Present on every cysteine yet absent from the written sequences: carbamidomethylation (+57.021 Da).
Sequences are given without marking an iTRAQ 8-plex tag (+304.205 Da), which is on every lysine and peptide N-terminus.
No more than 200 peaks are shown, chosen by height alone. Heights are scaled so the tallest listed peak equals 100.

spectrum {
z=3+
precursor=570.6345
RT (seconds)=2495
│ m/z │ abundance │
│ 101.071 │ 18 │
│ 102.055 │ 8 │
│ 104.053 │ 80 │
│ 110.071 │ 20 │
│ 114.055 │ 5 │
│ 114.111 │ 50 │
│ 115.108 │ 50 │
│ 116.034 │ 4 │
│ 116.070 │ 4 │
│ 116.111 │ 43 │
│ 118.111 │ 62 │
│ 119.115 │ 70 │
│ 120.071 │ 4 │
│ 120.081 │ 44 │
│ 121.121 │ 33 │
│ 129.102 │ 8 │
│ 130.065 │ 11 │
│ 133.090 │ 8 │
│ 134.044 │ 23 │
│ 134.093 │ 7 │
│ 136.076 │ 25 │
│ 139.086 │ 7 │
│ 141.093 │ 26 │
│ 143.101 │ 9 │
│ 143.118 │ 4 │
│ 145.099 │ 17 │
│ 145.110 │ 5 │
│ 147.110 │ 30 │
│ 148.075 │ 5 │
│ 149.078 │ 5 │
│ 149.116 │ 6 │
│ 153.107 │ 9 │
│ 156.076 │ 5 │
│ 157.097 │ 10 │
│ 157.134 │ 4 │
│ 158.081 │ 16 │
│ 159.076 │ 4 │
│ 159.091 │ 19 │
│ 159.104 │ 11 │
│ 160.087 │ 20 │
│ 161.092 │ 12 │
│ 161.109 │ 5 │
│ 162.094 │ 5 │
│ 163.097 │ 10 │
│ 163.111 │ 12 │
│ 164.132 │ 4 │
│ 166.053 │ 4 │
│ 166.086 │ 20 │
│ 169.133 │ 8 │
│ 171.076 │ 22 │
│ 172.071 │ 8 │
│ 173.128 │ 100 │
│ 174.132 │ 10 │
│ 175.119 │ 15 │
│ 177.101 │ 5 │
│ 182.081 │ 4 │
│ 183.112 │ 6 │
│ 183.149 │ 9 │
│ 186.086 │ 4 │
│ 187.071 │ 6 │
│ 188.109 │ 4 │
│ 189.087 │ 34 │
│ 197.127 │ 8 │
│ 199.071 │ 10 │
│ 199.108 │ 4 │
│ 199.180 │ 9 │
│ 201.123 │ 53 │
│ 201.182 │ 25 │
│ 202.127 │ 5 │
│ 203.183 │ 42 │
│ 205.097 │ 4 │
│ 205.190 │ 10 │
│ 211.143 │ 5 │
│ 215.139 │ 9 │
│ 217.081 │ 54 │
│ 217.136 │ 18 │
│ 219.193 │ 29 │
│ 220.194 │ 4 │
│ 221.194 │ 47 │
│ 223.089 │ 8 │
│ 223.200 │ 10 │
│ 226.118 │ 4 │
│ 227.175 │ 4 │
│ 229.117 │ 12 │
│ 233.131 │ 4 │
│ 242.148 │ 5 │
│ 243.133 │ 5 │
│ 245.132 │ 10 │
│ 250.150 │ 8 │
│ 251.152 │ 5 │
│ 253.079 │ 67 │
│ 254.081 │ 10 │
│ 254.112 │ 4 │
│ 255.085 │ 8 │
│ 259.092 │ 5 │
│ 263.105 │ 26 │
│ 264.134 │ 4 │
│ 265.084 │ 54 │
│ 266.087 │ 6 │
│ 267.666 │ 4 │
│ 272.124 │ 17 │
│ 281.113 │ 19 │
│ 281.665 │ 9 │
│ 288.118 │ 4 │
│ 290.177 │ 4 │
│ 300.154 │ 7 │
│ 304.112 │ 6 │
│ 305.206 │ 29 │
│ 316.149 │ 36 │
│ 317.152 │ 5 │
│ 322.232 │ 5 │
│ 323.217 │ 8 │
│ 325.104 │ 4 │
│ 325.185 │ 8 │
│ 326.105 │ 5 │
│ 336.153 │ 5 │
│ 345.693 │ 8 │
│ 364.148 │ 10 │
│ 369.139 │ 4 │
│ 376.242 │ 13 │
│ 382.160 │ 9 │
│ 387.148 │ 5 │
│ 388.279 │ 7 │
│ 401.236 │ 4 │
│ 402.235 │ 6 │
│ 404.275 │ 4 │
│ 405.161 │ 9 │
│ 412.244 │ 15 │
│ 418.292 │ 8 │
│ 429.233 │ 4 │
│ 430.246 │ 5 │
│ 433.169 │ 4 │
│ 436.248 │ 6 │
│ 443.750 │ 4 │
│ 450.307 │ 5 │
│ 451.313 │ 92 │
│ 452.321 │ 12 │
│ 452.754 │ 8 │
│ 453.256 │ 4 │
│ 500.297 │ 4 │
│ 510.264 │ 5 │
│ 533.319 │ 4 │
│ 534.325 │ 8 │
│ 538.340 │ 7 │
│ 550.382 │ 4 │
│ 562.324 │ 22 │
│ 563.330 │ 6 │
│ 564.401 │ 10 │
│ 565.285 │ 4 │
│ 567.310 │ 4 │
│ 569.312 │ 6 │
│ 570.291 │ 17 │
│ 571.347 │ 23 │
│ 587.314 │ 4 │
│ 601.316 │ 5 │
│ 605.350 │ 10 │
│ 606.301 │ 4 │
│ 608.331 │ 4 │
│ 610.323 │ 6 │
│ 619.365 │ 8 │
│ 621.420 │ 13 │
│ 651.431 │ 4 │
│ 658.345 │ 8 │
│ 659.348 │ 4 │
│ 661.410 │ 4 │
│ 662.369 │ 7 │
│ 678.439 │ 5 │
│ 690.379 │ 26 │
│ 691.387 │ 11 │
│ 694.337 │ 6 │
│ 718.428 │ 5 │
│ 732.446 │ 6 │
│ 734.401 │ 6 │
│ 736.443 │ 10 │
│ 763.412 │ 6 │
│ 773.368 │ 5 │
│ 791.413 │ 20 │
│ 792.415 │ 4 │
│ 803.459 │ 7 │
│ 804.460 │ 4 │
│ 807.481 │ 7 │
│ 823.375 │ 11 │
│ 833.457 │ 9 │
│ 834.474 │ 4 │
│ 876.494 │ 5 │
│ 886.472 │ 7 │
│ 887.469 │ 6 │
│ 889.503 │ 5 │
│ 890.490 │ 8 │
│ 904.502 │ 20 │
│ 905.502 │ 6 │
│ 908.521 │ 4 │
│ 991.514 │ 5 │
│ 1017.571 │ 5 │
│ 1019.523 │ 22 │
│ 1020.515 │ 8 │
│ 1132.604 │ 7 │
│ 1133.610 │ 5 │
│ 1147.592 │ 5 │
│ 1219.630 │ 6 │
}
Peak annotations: nothing assigned
Proposed peptides: no peptide assigned

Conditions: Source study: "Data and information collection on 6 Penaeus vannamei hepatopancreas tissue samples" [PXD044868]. The sample was taken from Penaeus vannamei. Shrimp (Penaeus vannamei) were injected with dsRNA against interferon regulatory factor (PvIRF) or control EGFP dsRNA, then infected with white spot syndrome virus 12 h later. Hepatopancreas was collected 12 h after infection, pooled into three subgroups per group, and profiled by iTRAQ quantitative proteomics. Sample conditions: material: hepatopancreas; treatment: white spot syndrome virus infection; time: 12 h post infection. Proteins were cut into peptides with trypsin. Source instrument: Q Exactive HF.